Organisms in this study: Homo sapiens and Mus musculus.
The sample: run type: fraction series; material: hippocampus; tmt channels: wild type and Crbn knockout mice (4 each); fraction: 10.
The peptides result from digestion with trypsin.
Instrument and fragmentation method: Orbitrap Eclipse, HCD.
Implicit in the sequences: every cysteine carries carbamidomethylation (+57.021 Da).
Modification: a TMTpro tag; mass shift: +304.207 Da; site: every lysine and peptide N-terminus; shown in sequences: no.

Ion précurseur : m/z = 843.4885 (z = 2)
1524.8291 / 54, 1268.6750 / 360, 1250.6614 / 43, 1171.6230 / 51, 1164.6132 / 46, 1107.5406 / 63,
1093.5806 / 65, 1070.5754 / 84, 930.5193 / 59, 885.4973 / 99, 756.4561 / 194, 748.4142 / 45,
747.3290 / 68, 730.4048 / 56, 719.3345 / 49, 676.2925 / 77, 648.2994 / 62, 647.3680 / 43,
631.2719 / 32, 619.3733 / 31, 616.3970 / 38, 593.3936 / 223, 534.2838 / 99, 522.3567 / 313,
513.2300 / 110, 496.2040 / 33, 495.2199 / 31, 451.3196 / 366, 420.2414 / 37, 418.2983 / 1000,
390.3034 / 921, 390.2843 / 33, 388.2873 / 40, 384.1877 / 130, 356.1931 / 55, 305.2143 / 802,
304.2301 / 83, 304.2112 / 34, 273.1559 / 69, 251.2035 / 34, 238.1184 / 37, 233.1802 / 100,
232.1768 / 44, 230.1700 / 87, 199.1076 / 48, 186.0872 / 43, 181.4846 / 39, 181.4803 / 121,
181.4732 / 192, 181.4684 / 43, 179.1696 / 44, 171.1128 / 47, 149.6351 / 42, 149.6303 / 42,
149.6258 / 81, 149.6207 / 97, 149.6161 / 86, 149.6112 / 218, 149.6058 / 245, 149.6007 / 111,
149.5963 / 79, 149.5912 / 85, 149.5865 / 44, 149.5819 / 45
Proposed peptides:
1. IPTGQEYAAK: firm, 99%
Monoisotopic mass: 1684.9645 Da
Precursor mass error: -1.2 ppm
Matched intensity: 64%
Bonds covered: 8 of 9
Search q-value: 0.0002
Ions assigned: 451.3196 -> y1, 522.3567 -> y2, 593.3936 -> y3, 756.4561 -> y4, 885.4973 -> y5, 1070.5754 -> y7, 1171.6230 -> y8, 1268.6750 -> y9, 418.2983 -> b1, 616.3970 -> b3, 930.5193 -> b6, 1093.5806 -> b7, 1164.6132 -> b8, 1250.6614 -> y9-H2O, 390.3034 -> a1, 171.1128 -> int. PT-CO, 186.0872 -> int. GQ, 199.1076 -> int. PT, 384.1877 -> int. PTGQ, 513.2300 -> int. PTGQE, 676.2925 -> int. PTGQEY, 305.2143 -> whole tag